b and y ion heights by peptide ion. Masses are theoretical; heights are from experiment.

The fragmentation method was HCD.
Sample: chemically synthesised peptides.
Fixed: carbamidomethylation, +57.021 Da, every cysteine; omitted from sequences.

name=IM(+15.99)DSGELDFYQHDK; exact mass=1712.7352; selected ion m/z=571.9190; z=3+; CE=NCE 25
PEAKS
147.113/49 y1+
200.103/2 y3++
261.127/208 b2+
262.140/83 y2+
264.132/5 y4++
345.664/58 y5++
376.154/62 b3+
399.199/115 y3+
419.198/259 y6++
463.186/31 b4+
476.712/118 y7++
520.207/32 b5+
527.257/119 y4+
533.254/116 y8++
597.775/20 y9++
626.286/113 y10++
649.250/226 b6+
669.802/184 y11++
690.321/235 y5+
726.809/14 b12++
727.315/1000 y12++
762.334/34 b7+
784.322/22 b13++
800.833/719 y13++
837.389/160 y6+
877.361/123 b8+
952.416/170 y7+
1024.429/27 b9+
1065.500/59 y8+
1187.493/3 b10+
1194.543/8 y9+
1251.564/17 y10+
1315.551/4 b11+
1338.596/9 y11+

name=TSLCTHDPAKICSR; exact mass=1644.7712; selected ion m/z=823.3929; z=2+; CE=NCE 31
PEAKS
175.119/85 y1+
189.087/54 b2+
302.171/54 b3+
422.182/137 y3+
535.266/78 y4+
542.272/86 y9++
592.796/84 y10++
672.811/169 y11++
700.308/83 b6+
729.353/113 y12++
772.869/77 y13++
815.335/501 b7+
831.451/1000 y7+
946.477/243 y8+
1083.536/198 y9+
1111.520/57 b10+
1184.584/95 y10+
1344.615/49 y11+

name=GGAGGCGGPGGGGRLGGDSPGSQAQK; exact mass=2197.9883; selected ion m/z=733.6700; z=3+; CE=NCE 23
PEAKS
147.113/46 y1+
243.109/192 b4+
300.130/166 b5+
460.161/53 b6+
517.182/177 b7+
528.225/70 b14++
574.204/63 b8+
584.767/93 b15++
613.278/83 b16++
679.345/123 y14++
699.302/143 b18++
707.855/138 y15++
715.373/167 y7+
736.366/132 y16++
742.818/181 b19++
764.877/79 y17++
791.345/106 b20++
802.405/90 y8+
813.403/819 y18++
841.914/1000 y19++
870.425/305 y20++
950.440/349 y21++
978.951/913 y22++
1031.475/61 y11+

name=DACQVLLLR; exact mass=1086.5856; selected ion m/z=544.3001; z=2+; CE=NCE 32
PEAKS
175.119/278 y1+
187.071/251 b2+
257.689/4 y4++
288.203/293 y2+
307.223/2 y5++
347.102/312 b3+
371.253/4 y6++
401.287/477 y3+
451.268/203 y7++
475.161/122 b4+
486.787/2 y8++
514.371/1000 y4+
574.229/103 b5+
613.440/948 y5+
687.313/23 b6+
741.498/832 y6+
800.397/8 b7+
901.529/373 y7+

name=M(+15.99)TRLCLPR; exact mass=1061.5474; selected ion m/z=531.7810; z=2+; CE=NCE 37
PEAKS
175.119/1000 y1+
249.090/71 b2+
272.172/445 y2+
339.657/67 b5++
385.256/248 y3+
407.739/231 y6++
458.263/469 y7++
518.276/38 b4+
545.286/611 y4+
658.370/820 y5+
678.306/172 b5+
791.390/203 b6+
888.443/54 b7+

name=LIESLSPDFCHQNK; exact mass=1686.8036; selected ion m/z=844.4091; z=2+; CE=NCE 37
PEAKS
147.113/58 y1+
227.175/962 b2+
261.156/108 y2+
356.218/180 b3+
389.214/122 y3+
443.250/180 b4+
523.230/196 y8++
526.273/491 y4+
566.746/62 y9++
686.304/256 y5+
833.372/428 y6+
948.399/157 y7+
1045.452/1000 y8+
1132.484/614 y9+
1245.568/80 y10+
1332.600/174 y11+
1461.643/139 y12+

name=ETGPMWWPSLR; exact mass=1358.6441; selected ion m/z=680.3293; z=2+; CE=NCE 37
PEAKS
175.119/213 y1+
231.098/24 b2+
288.203/59 y2+
375.235/85 y3+
472.288/1000 y4+
658.367/785 y5+
844.446/632 y6+
975.487/224 y7+
1072.540/82 y8+
1129.561/172 y9+

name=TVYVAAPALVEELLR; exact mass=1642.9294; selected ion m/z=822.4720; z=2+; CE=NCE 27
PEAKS
175.119/12 y1+
201.123/134 b2+
288.203/9 y2+
364.187/265 b3+
401.287/11 y3+
463.255/92 b4+
520.311/60 y9++
530.330/14 y4+
534.292/73 b5+
555.830/22 y10++
591.348/5 y11++
605.329/64 b6+
659.372/25 y5+
722.414/20 y13++
758.441/41 y6+
871.525/22 y7+
942.562/22 y8+
1039.615/1000 y9+
1110.652/313 y10+
1181.689/419 y11+
1280.757/110 y12+
1443.821/68 y13+

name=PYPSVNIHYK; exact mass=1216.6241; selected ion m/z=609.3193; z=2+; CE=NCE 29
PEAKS
147.113/330 y1+
261.123/325 b2+
310.176/78 y2+
447.235/89 y3+
479.261/558 y8++
560.793/105 y9++
674.362/65 y5+
860.462/123 y7+
957.515/1000 y8+
1071.526/136 b9+

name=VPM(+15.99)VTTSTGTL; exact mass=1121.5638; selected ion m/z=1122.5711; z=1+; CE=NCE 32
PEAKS
197.128/135 b2+
233.150/25 y2+
290.171/18 y3+
344.164/1000 b3+
391.219/31 y4+
443.232/420 b4+
478.251/37 y5+
544.280/271 b5+
579.298/25 y6+
645.328/84 b6+
680.346/68 y7+
732.360/28 b7+
833.407/25 b8+
890.429/32 b9+
991.477/66 b10+
1023.503/111 y10+

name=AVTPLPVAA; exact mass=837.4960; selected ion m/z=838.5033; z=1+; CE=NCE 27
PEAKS
161.092/7 y2+
171.113/22 b2+
260.160/10 y3+
272.160/63 b3+
357.213/1000 y4+
369.213/35 b4+
470.297/28 y5+
482.297/131 b5+
567.350/604 y6+
579.350/57 b6+
668.398/132 y7+
678.419/107 b7+
749.456/96 b8+

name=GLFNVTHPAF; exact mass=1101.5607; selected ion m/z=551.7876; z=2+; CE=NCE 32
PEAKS
166.086/456 y1+
171.113/380 b2+
237.123/176 y2+
318.181/99 b3+
334.176/1000 y3+
432.224/53 b4+
466.735/43 y8++
471.235/220 y4+
531.293/63 b5+
572.283/489 y5+
632.340/121 b6+
671.351/390 y6+
769.399/51 b7+
785.394/534 y7+
932.462/339 y8+

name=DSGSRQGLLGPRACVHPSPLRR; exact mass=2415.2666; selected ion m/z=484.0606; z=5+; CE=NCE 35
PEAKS
175.119/358 y1+
203.066/103 b2+
242.485/27 y6+++
271.182/137 y4++
288.172/14 y7+++
314.698/52 y5++
316.143/4 b6++
331.220/7 y2+
344.654/14 b7++
363.224/1000 y6++
431.754/48 y7++
444.304/4 y3+
450.251/11 y11+++
482.602/72 y12+++
501.609/271 y13+++
539.304/331 y14+++
541.357/139 y4+
561.303/34 y9++
576.998/25 y15+++
596.005/51 y16+++
596.822/29 y10++
638.692/22 y17+++
648.344/14 b13++
688.301/48 b7+
723.399/15 y12++
725.442/65 y6+
728.360/39 b14++
777.894/28 b15++
801.385/22 b8+

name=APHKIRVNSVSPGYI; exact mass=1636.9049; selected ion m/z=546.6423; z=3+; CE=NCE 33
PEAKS
132.102/658 y1+
169.097/50 b2+
295.165/185 y2+
306.156/101 b3+
434.251/13 b4+
449.239/91 y4+
458.777/48 b8++
502.293/112 b9++
546.296/220 y10++
551.828/171 b10++
595.344/510 b11++
643.870/36 b12++
672.381/1000 b13++
753.912/230 b14++
916.548/15 b8+
1003.580/28 b9+
1102.648/81 b10+
1189.680/79 b11+
1343.754/78 b13+